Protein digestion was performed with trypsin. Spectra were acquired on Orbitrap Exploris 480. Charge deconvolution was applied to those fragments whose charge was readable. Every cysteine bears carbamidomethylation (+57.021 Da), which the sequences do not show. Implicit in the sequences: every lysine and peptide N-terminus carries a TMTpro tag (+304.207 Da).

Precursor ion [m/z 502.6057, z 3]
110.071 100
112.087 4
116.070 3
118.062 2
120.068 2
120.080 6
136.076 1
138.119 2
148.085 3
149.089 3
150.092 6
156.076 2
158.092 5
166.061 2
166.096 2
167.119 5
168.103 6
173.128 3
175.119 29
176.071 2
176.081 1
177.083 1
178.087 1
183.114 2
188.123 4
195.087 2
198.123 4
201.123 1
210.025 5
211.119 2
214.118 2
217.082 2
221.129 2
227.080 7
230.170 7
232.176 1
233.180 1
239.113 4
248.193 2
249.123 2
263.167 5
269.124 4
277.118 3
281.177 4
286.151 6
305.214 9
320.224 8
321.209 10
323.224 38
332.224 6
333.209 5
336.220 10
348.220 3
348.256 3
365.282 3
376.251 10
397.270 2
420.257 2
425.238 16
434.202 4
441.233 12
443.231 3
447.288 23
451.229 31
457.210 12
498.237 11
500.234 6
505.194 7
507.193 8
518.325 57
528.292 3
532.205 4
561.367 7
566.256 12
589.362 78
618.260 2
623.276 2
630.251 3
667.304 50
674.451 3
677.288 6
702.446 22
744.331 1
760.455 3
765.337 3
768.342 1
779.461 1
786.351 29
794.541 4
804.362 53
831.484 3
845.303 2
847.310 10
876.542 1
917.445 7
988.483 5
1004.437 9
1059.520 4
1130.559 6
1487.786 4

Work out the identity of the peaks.
175.119  y1 +R
451.229  y3 +FE
566.256  y4 +D
667.304  y5 +T
804.362  y6 +H
917.445  y7 +I
988.483  y8 +A
1059.520  y9 +A
1130.559  y10 +A
376.251  b1 +A
447.288  b2 +A
518.325  b3 +A
589.362  b4 +A
702.446  b5 +I
420.257  b6^2 +H
528.292  b8^2 +TD
158.092  y1-17
286.151  y2-18
434.202  y3-17
786.351  y6-18
348.256  a1
561.367  a4
674.451  a5
211.119  int(HT-28)
214.118  int(AAA)
217.082  int(TD)
239.113  int(HT)
249.123  int(FE-28)
277.118  int(FE)
110.071  immonium H
112.087  immonium R-17
120.080  immonium F
305.214  tag ion

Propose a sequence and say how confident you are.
{"AAAAIHTDFER": 0.99}